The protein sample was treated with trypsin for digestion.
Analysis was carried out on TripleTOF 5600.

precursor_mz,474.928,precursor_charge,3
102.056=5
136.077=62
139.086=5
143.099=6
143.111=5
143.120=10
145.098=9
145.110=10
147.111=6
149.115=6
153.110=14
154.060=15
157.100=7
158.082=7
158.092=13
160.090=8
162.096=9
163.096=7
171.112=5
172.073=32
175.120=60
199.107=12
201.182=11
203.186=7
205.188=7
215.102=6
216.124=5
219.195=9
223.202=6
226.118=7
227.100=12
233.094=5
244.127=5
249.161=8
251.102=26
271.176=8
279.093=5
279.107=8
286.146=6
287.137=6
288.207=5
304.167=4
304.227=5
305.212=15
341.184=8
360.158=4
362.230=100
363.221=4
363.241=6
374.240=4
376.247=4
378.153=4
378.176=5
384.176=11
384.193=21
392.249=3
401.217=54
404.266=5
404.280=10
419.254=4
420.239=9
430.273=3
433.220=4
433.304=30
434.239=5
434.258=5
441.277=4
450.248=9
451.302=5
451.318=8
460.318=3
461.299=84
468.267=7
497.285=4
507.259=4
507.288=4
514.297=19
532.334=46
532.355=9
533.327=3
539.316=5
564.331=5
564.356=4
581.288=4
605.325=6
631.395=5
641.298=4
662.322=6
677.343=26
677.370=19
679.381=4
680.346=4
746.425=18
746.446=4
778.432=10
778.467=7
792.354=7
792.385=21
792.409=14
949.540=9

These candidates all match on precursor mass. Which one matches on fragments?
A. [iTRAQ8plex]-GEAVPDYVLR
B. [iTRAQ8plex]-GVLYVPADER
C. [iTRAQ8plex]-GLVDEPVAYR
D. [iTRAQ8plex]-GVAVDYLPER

Answer D: [iTRAQ8plex]-GVAVDYLPER. A count of matched b and y ions gives 3 for A, 4 for B, 2 for C and 10 for D.

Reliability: 90%
Labelled peaks: {"136.077": "imm. Y", "158.092": "y1-NH3", "171.112": "internal VA", "175.120": "y1", "199.107": "internal PE-CO", "215.102": "internal VD", "227.100": "internal PE", "286.146": "y2-H2O", "287.137": "y2-NH3", "304.167": "y2", "305.212": "tag ion", "362.230": "b1", "384.193": "y3-NH3", "401.217": "y3", "433.304": "a2", "461.299": "b2", "514.297": "y4", "532.334": "b3", "677.370": "y5", "746.425": "b5", "792.385": "y6"}